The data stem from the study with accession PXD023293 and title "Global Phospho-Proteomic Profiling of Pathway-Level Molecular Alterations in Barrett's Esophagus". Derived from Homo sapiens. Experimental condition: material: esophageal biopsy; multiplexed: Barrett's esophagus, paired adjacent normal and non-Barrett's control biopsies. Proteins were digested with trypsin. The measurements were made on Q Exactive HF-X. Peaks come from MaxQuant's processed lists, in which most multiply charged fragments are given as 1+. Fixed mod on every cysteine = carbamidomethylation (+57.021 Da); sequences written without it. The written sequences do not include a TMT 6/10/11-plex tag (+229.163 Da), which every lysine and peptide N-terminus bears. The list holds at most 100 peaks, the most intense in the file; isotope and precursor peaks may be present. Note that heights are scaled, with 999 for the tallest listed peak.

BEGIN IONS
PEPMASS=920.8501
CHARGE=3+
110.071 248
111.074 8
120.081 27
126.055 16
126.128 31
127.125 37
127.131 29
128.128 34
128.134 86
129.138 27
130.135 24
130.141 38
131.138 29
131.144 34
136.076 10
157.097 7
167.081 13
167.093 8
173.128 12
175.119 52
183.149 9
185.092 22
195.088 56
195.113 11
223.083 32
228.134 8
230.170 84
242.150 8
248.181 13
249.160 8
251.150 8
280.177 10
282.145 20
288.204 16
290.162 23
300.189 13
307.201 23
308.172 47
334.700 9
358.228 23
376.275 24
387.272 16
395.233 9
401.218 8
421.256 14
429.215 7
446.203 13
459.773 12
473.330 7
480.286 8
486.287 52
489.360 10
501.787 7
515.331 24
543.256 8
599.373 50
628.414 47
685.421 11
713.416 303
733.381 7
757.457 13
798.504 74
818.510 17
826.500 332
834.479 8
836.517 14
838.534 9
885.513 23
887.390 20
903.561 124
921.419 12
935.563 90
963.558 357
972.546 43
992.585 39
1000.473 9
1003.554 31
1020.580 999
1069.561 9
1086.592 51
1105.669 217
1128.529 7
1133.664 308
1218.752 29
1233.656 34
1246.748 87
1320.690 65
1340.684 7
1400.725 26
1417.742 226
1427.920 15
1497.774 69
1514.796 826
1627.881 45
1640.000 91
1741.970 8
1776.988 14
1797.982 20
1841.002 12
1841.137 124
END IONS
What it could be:
* QQLNIHGLLPPSFNSQEIQVLR [high, 99%]
Calculated monoisotopic mass: 2759.5285 Da
Explained intensity: 88%
Protein: NADP-dependent malic enzyme (ME1, P48163)
Stretches of unproven order: none
Assignments: 175.12 [y1] | 288.20 [y2] | 387.27 [y3] | 515.33 [y4] | 628.41 [y5] | 757.46 [y6] | 885.51 [y7] | 972.55 [y8] | 1086.59 [y9] | 1233.66 [y10] | 1320.69 [y11] | 1417.74 [y12] | 1514.80 [y13] | 1627.88 [y14] | 1797.98 [y16] | 358.23 [b1] | 486.29 [b2] | 599.37 [b3] | 713.42 [b4] | 826.50 [b5] | 963.56 [b6] | 1020.58 [b7] | 1133.66 [b8] | 1246.75 [b9] | 1069.56 [y9-17] | 1400.73 [y12-17] | 1497.77 [y13-17] | 1003.55 [b7-17] | 501.79 [b7-18^2] | 685.42 [a4] | 798.50 [a5] | 935.56 [a6] | 992.59 [a7] | 1105.67 [a8] | 1218.75 [a9] | 157.10 [PS-28 internal] | 167.08 [PS-18 internal] | 167.09 [HG-28 internal] | 185.09 [PS internal] | 195.09 [HG internal] | 195.11 [PP internal] | 228.13 [LN internal] | 242.15 [QL internal] | 251.15 [IH internal] | 282.15 [PPS internal] | 308.17 [IHG internal] | 421.26 [IHGL internal] | 429.22 [PPSF internal] | 446.20 [PSFN internal] | 543.26 [PPSFN internal] | 110.07 [Imm-H] | 120.08 [Imm-F] | 230.17 [tag ion] | 126.13 [reporter ion] | 127.13 [reporter ion] | 127.13 [reporter ion] | 128.13 [reporter ion] | 128.13 [reporter ion] | 129.14 [reporter ion] | 130.14 [reporter ion] | 130.14 [reporter ion] | 131.14 [reporter ion] | 131.14 [reporter ion] | 111.07 [Imm-H iso1]